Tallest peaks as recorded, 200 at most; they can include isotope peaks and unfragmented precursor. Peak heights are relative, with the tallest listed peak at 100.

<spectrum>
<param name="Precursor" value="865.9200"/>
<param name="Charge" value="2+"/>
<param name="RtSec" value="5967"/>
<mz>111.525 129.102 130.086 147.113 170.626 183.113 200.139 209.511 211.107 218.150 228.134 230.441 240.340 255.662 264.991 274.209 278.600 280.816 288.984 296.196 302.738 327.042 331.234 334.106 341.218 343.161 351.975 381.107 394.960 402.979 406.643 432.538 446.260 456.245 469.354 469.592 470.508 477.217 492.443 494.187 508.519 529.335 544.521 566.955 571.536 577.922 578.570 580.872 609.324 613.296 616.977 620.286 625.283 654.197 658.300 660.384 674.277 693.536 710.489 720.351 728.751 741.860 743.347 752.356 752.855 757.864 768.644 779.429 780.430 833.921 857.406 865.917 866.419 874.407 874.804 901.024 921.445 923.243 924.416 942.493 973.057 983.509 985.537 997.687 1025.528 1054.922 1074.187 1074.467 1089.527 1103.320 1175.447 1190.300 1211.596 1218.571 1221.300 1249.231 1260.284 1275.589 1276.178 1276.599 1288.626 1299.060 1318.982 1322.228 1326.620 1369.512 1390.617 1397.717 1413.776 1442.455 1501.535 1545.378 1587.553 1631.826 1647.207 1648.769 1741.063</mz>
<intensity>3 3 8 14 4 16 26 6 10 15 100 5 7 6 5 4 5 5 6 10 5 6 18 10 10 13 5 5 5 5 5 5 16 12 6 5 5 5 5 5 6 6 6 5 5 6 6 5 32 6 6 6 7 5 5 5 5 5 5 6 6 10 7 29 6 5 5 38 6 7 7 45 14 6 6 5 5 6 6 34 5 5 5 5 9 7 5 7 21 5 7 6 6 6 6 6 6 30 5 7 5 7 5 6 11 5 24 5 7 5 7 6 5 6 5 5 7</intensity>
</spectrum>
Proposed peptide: INLDGEM(+15.99)YGLYDLAK
Estimated confidence: 99%
Also possible: none in contention
Mods: oxidation on M7 | Monoisotopic mass: 1729.8233 Da | Explained intensity: 56% | Bonds covered: 12 of 14 | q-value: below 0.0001 | Protein match: Peptidase M11 gametolysin domain-containing protein (CHLRE_03g144564v5, A8J363)
Annotated peaks: 147.11 y1 | 218.15 y2 | 331.23 y3 | 446.26 y4 | 609.32 y5 | 779.43 y7 | 942.49 y8 | 1089.53 y9 | 1218.57 y10 | 1275.59 y11 | 1390.62 y12 | 752.36 y13++ | 228.13 b2 | 341.22 b3 | 456.25 b4 | 129.10 y1-H2O | 130.09 y1-NH3 | 1025.53 y9-CH4SO | 1211.60 y11-CH4SO | 1326.62 y12-CH4SO | 720.35 y13-CH4SO++ | 743.35 y13-H2O++ | 211.11 b2-NH3 | 625.28 b6-NH3 | 200.14 a2 | 833.92 precursor-CH4SO++ | 857.41 precursor-NH3++ | 865.92 precursor++ | 334.11 int GEM(+15.99) | 343.16 int NLD | 752.86 y13++ isotope | 780.43 y7 isotope | 866.42 precursor++ isotope | 1276.60 y11 isotope

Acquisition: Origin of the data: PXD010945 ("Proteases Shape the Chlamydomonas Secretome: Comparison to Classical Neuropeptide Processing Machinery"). Sample from Chlamydomonas reinhardtii. Recorded for this sample: material: soluble secretome of mating gametes; extract: SDS-PAGE gel slice, tryptic digest. For digestion, trypsin was used. Instrument used: Orbitrap Fusion.